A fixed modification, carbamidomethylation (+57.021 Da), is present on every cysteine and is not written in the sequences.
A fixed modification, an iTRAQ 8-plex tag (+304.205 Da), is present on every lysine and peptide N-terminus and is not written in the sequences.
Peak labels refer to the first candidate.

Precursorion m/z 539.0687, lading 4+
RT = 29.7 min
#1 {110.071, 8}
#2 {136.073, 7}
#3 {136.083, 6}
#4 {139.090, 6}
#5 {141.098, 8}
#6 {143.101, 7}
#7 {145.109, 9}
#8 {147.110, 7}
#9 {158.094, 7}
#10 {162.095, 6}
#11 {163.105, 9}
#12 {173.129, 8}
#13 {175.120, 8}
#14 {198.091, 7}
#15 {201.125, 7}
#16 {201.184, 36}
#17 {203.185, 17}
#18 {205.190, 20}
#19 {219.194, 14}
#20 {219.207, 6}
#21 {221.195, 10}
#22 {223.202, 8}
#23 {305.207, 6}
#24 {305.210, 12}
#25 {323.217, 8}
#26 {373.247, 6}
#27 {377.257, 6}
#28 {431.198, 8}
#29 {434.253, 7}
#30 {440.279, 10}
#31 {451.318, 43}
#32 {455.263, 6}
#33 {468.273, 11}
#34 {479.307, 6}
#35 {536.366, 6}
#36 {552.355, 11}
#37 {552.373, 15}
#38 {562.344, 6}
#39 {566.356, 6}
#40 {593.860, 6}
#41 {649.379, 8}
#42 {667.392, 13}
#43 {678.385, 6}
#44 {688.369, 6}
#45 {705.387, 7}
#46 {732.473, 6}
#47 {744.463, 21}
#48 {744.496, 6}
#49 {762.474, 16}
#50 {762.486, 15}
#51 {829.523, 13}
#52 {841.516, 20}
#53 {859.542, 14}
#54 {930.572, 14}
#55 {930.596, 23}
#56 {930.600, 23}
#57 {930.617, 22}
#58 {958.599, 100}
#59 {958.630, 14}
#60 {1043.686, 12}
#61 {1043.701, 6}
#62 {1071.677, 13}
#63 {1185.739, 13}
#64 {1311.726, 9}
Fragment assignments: [(451.318, "y1"), (552.373, "y2"), (667.392, "y3"), (434.253, "y5(2+)"), (762.474, "b4"), (859.542, "b5"), (958.599, "b6"), (1071.677, "b7"), (1185.739, "b8"), (649.379, "y3-H2O"), (744.463, "b4-H2O"), (841.516, "b5-H2O"), (930.600, "a6"), (1043.686, "a7")]
Rank 1: RLTSPVINTSLDTK
How sure: firm, 99%
PTMs: only the fixed ones
Formula: C80[13C]14H165N25[15N]2O29
Monoisotopic mass: 2152.2677 Da
From protein: Ankyrin repeat domain-containing protein (ANKRD13A, A0ABI7ZR89)
Residues: 226-239
Residues the ladder does not order: R1-S4, S10-L11

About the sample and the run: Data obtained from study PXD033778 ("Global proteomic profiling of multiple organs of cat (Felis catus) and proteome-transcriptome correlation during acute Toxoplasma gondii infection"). The sample was obtained from Felis catus. Experimental condition: time: 7 days post-infection. Proteolytic enzyme: trypsin. Source instrument: TripleTOF 5600.